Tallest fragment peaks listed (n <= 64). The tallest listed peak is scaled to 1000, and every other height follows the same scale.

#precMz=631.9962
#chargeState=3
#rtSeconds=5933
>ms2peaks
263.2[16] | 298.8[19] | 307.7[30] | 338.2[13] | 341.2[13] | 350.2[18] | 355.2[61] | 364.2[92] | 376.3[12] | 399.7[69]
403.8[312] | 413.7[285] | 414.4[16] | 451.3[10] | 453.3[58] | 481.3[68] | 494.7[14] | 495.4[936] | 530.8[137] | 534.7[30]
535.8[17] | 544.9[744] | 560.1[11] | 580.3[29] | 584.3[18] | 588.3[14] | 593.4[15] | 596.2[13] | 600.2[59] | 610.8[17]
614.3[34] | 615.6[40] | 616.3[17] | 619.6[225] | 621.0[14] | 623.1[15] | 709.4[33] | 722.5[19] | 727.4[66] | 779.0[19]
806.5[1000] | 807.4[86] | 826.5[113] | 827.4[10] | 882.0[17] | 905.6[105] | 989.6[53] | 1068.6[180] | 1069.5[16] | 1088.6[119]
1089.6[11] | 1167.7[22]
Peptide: [+229.1629]-HC[+57.0215]SLVYVPEEIYR (0.99)
Mods: a TMT 6/10/11-plex tag on the N-terminus and carbamidomethylation on C2; Calculated mass: 1892.9658 Da; Precursor error: +0.5 ppm; Explained intensity: 80%; Bond coverage: 6 of 12; Protein's organism: Homo sapiens; Measured neutral mass: 1892.967 Da; Stretches of unproven order: H1-S3, P8-E9, E10-R13
Peak annotations:
y6: 806.5
b6^2+: 495.4
b7^2+: 544.9
y6^2+: 403.8
b5^2+: 413.7
y8: 1068.6
b7: 1088.6
b5: 826.5
y7: 905.6
b4^2+: 364.2
y6 13C: 807.4
b4: 727.4
y7^2+: 453.3
b6: 989.6
b3: 614.3
b3^2+: 307.7
y8^2+: 534.7
y4: 580.3
y8 13C: 1069.5
b7 13C: 1089.6
b5 13C: 827.4

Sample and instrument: The sample originates from Homo sapiens. The sample: run type: fraction series; strain: Jurkat; material: cells; health: T-cell acute lymphoblastic leukemia cell line; time: 4 hours; tmt channels: vehicle (DMSO) x3, ALV1 1 µM, ALV2 1 µM; fraction: 10. Peptides were produced with trypsin as the protease. Instrument: Orbitrap Fusion Lumos; fragmentation: CID. Expect fragment mass errors of up to 0.5 m/z.